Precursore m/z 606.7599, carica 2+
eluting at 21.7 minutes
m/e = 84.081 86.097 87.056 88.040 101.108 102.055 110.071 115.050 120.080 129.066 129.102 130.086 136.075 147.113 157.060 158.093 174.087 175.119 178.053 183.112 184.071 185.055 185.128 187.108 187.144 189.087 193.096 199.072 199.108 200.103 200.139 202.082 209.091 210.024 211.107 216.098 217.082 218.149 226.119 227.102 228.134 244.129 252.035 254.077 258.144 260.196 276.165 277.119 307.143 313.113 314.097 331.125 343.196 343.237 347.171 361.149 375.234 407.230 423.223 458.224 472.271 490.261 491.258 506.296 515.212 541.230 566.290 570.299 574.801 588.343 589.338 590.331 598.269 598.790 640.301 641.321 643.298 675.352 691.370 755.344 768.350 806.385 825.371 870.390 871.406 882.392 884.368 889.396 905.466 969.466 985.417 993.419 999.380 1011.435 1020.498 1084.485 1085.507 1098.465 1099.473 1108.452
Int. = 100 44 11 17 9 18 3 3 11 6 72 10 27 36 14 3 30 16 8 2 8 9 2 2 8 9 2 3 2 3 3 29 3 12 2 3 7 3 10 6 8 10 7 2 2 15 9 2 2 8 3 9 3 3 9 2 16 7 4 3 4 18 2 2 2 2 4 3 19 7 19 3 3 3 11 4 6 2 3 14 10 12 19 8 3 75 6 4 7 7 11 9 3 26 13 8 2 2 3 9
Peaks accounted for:
| m/z | ion |
|---|---|
| 175.119 | y1 |
| 276.165 | y2 |
| 375.234 | y3 |
| 490.261 | y4 |
| 768.350 | y6 |
| 825.371 | y7 |
| 882.392 | y8 |
| 1011.435 | y9 |
| 1098.465 | y10 |
| 202.082 | b2 |
| 331.125 | b3 |
| 158.093 | y1-NH3 |
| 993.419 | y9-H2O |
| 184.071 | b2-H2O |
| 185.055 | b2-NH3 |
| 313.113 | b3-H2O |
| 314.097 | b3-NH3 |
| 87.056 | a1 |
| 174.087 | a2 |
| 88.040 | Imm-D |
| 102.055 | Imm-E |
| 136.075 | Imm-Y |
Call: NSEGGYDDVTR [near certain, 99%]
Mods: none; Calculated monoisotopic mass: 1211.5055 Da; Mass error: -0.2 ppm; Backbone bonds with an ion: 9 of 10

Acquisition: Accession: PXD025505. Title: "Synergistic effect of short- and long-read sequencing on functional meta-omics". The study compares short-read, long-read and hybrid metagenomic assemblies for gene and protein prediction. For one human fecal sample from a healthy volunteer, metatranscriptomic and metaproteomic data were used to check the metagenome-based protein predictions. The single metaproteomic run is searched against the predicted protein databases. Recorded for this sample: organism: human gut metagenome; material: feces; clinical group: healthy; extract: protein fraction from sequential DNA/RNA/protein extraction, in-gel tryptic digest. Proteins were subjected to digestion with trypsin. Data were collected on Q Exactive HF.